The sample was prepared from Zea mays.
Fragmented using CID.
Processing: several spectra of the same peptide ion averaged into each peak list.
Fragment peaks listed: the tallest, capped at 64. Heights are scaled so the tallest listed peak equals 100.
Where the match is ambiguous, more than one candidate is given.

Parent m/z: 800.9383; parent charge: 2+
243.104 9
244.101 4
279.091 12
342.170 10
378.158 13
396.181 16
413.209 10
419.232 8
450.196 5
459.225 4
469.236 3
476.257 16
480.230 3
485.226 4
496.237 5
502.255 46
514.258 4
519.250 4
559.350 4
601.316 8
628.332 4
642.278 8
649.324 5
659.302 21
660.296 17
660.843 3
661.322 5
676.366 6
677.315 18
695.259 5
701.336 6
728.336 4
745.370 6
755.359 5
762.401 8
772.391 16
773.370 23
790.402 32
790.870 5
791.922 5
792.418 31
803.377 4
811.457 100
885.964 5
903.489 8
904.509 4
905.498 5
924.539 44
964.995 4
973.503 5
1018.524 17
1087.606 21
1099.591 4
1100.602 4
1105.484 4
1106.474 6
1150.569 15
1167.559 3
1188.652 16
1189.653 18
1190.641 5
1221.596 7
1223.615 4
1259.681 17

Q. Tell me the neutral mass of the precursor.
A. 1599.862 Da, obtained as 2 × (m/z − 1.00728).

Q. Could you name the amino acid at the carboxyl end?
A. Arginine [R].

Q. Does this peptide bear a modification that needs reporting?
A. No, there is none to report.

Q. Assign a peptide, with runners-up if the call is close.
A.
1) GNAVATYLPLVPTER | confident

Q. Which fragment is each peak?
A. {"b3": 243.104, "b4": 342.170, "b5-NH3": 396.181, "b5": 413.209, "y4-NH3": 485.226, "b6-H2O": 496.237, "y4": 502.255, "b6": 514.258, "y5": 601.316, "a7": 649.324, "b7-H2O": 659.302, "b7-NH3": 660.296, "b7": 677.315, "a8": 762.401, "b8-H2O": 772.391, "b8-NH3": 773.370, "b8": 790.402, "p-H2O²⁺": 791.922, "p-NH3²⁺": 792.418, "y7": 811.457, "y8": 924.539, "y9": 1087.606, "b11": 1099.591, "b11 M+1": 1100.602, "y10": 1188.652, "y10 M+1": 1189.653, "y10 M+2": 1190.641, "y11": 1259.681}

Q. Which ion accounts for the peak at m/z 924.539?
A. Peak m/z 924.539 -> y8: the last 8 residues (LPLVPTER), charge 1+.

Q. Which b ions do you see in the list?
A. b3, b4, b5, b6, b7, b8 and b11.

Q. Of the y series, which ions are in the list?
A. y4, y5, y7, y8, y9, y10 and y11.

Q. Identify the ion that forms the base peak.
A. The ion observed at m/z 811.457 is y7. It represents the last 7 residues (PLVPTER), charge 1+.